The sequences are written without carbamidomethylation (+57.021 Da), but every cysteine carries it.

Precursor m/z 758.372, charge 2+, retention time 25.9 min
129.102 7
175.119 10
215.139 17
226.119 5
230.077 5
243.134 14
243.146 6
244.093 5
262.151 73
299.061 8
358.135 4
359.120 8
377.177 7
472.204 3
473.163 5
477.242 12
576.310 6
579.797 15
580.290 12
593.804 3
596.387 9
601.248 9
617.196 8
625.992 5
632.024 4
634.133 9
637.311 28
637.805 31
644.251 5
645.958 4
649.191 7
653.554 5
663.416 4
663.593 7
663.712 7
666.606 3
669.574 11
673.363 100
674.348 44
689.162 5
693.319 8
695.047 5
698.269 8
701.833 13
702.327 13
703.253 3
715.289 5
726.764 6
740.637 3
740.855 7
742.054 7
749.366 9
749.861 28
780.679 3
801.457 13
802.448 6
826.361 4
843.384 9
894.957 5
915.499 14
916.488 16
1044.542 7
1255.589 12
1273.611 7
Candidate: LEN(deam)NENKPVTNSR
Estimated confidence: 80%
Not ruled out: LENN(deam)ENKPVTNSR (confidence 15%)
Protein's organism: Mus musculus
Measured neutral mass: 1514.729 Da
Fragment assignments, taking the likeliest candidate:
129.102 7 none
175.119 10 y1
215.139 17 a2
226.119 5 none
230.077 5 internal N(deam)N
243.134 14 b2
243.146 6 internal NK
244.093 5 internal NE
262.151 73 y2
299.061 8 none
358.135 4 internal NEN
359.120 8 internal EN(deam)N
377.177 7 none
472.204 3 b4
473.163 5 internal N(deam)NEN
477.242 12 y4
576.310 6 y5
579.797 15 y10^2
580.290 12 none
593.804 3 none
596.387 9 none
601.248 9 b5
617.196 8 none
625.992 5 none
632.024 4 none
634.133 9 none
637.311 28 y11^2
637.805 31 none
644.251 5 none
645.958 4 none
649.191 7 none
653.554 5 none
663.416 4 none
663.593 7 none
663.712 7 none
666.606 3 none
669.574 11 none
673.363 100 y6
674.348 44 none
689.162 5 none
693.319 8 y12-NH3^2
695.047 5 none
698.269 8 b6-NH3
701.833 13 y12^2
702.327 13 none
703.253 3 none
715.289 5 b6
726.764 6 none
740.637 3 none
740.855 7 none
742.054 7 none
749.366 9 parent-H2O^2
749.861 28 parent-NH3^2
780.679 3 none
801.457 13 y7
802.448 6 none
826.361 4 b7-NH3
843.384 9 b7
894.957 5 none
915.499 14 y8
916.488 16 none
1044.542 7 y9
1255.589 12 none
1273.611 7 y11

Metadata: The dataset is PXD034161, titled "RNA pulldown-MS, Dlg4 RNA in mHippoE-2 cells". The specimen is from Mus musculus. Sample conditions: strain: mHippoE-2; material: hippocampal cell line lysate; extract: RNA pulldown, streptavidin-agarose, biotin elution. The digesting enzyme was trypsin. Instrument of acquisition: Q Exactive HF.